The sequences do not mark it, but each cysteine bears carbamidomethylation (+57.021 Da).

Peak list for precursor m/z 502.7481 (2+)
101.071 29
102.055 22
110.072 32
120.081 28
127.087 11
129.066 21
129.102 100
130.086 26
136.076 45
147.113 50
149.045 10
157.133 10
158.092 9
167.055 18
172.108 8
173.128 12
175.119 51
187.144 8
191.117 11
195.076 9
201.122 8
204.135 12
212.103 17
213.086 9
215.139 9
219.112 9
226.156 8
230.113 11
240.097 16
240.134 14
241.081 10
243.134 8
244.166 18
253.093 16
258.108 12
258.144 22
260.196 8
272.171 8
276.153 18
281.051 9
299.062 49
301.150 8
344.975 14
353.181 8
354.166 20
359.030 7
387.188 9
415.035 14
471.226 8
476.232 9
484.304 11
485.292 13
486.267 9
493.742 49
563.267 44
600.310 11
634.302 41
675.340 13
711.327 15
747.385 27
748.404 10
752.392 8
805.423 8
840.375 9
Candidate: QELASAEEK [high, 99%]
Intensity explained: 47%
Cleavages seen: 6 of 8
Source protein: Transmembrane and coiled-coil domain protein 3 (Tmcc3, Q8R310)
Protein's organism: Mus musculus
Measured neutral mass: 1003.482 Da
Stretches of unproven order: Q1-E2, A6-E7
Fragment annotation:
101.071 29 a1
102.055 22 immonium E
110.072 32 none
120.081 28 none
127.087 11 none
129.066 21 none
129.102 100 y1-18
130.086 26 y1-17
136.076 45 none
147.113 50 y1
149.045 10 none
157.133 10 none
158.092 9 none
167.055 18 none
172.108 8 none
173.128 12 none
175.119 51 none
187.144 8 none
191.117 11 none
195.076 9 none
201.122 8 none
204.135 12 none
212.103 17 none
213.086 9 none
215.139 9 none
219.112 9 none
226.156 8 none
230.113 11 a2
240.097 16 b2-18
240.134 14 none
241.081 10 b2-17
243.134 8 none
244.166 18 none
253.093 16 none
258.108 12 b2
258.144 22 y2-18
260.196 8 none
272.171 8 none
276.153 18 y2
281.051 9 none
299.062 49 none
301.150 8 none
344.975 14 none
353.181 8 b3-18
354.166 20 b3-17
359.030 7 none
387.188 9 y3-18
415.035 14 none
471.226 8 none
476.232 9 y4
484.304 11 none
485.292 13 none
486.267 9 none
493.742 49 parent-18^2+
563.267 44 y5
600.310 11 none
634.302 41 y6
675.340 13 none
711.327 15 b7-18
747.385 27 y7
748.404 10 none
752.392 8 none
805.423 8 none
840.375 9 b8-18

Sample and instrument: Taxonomy: Mus musculus. Digested with trypsin.